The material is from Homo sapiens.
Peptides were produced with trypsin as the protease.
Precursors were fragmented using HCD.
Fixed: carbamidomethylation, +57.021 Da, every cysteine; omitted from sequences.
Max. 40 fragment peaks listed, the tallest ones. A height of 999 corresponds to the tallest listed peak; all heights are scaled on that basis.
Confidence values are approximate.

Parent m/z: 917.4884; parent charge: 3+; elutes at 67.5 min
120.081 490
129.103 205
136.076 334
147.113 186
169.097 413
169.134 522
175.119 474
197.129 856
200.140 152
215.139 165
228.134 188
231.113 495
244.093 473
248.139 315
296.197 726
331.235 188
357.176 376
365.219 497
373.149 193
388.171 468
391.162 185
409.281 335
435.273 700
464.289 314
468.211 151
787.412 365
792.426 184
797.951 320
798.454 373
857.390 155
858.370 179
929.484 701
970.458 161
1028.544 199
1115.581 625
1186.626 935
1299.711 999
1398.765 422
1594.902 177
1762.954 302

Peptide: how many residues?
Length: 24 residues.

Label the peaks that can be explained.
1299.711 (y11); 1186.626 (y10); 197.129 (int PV); 296.197 (int PVV); 929.484 (y7); 435.273 (y3); 1115.581 (y9); 169.134 (int PV-CO); 365.219 (int PAPV); 120.081 (immonium F); 175.119 (y1); 244.093 (int DQ); 1398.765 (y12); 169.097 (int PA); 357.176 (int ENL); 798.454 (y14²⁺ M+1); 409.281 (int PVVL); 797.951 (y14²⁺); 248.139 (a2); 464.289 (int PAPVV); 1762.954 (y16); 1028.544 (y8); 373.149 (b3-H2O); 228.134 (int NL); 391.162 (b3); 792.426 (y6); 858.370 (b7-NH3); 1594.902 (y14); 970.458 (b8-H2O); 857.390 (b7-H2O); 200.140 (int NL-CO)

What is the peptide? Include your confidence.
QFDQENLLPAPVVLASVHELDLFR [confident, 99%]